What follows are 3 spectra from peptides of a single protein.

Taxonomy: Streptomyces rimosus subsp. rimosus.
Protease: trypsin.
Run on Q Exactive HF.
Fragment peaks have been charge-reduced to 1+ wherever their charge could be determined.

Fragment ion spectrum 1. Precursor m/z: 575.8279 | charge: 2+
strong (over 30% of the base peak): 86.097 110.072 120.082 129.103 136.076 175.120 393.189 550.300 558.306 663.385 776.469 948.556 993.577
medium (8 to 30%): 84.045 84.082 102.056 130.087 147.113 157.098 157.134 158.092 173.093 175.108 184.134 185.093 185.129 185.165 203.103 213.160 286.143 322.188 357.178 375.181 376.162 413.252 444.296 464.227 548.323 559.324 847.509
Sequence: TTTALLVEFR (99%)
Annotated peaks:
86.097 Imm-L/I
663.385 y5
175.120 y1
120.082 Imm-F
948.556 y8
776.469 y6
550.300 y4
322.188 y2
847.509 y7
185.093 b2-18
203.103 b2
286.143 b3-18
84.045 Imm-E-18
157.134 int AL-28
357.178 b4-18
185.165 int LV-28
175.108 a2
185.129 int AL
213.160 int LV
158.092 y1-17
102.056 Imm-E
173.093 int TA

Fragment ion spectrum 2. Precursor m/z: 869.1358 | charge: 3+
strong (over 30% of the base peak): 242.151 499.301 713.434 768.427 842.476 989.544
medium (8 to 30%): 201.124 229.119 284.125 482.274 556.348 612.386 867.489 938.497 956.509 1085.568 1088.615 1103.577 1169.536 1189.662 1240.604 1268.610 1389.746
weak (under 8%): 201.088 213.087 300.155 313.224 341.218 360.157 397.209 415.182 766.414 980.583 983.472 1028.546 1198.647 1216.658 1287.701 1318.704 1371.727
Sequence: GLAVGSEGTLAFIAETVFETLPLNR (99%)
Annotated peaks:
989.544 y8
499.301 y4
713.434 y6
242.151 b3
842.476 y7
612.386 y5
1103.577 b12
201.124 int TV
1088.615 y9
1189.662 y10
1389.746 y12
956.509 b11
482.274 y4-17
1085.568 b12-18
938.497 b11-18
341.218 b4
1318.704 y11
313.224 a4
201.088 int AE
1287.701 b14
1216.658 b13
1371.727 y12-18
1198.647 b13-18

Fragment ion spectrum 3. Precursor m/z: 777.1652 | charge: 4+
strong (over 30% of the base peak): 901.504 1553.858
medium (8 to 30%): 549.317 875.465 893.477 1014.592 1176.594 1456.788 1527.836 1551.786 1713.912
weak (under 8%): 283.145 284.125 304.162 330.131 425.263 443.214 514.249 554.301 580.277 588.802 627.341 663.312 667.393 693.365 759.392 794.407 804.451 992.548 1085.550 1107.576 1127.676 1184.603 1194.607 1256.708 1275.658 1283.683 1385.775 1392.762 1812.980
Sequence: ELHAELTVVDSVVWAAEELLPHLEIHR (99%)
Annotated peaks:
901.504 y7
875.465 b8-18
1014.592 y8
1713.912 y14
893.477 b8
1456.788 y12
1527.836 y13
1176.594 b11-18
794.407 b7
992.548 b9
1194.607 b11
693.365 b6
1812.980 y15
804.451 y6
330.131 int AEE
554.301 y4
667.393 y5
580.277 b5
443.214 int AEEL
425.263 y3
588.802 b11-18^2
1385.775 y11
1127.676 y9
1107.576 b10
1256.708 y10
1392.762 b13
1275.658 b12-18

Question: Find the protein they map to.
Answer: D-lactate dehydrogenase (cytochrome) (SRIMR7_04535, A0ABY3YUR1).

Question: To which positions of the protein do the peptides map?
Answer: GLAVGSEGTLAFIAETVFETLPLNR (272-296), TTTALLVEFR (353-362), ELHAELTVVDSVVWAAEELLPHLEIHR (849-875).

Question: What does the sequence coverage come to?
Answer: They cover 62 of 985 residues (6%).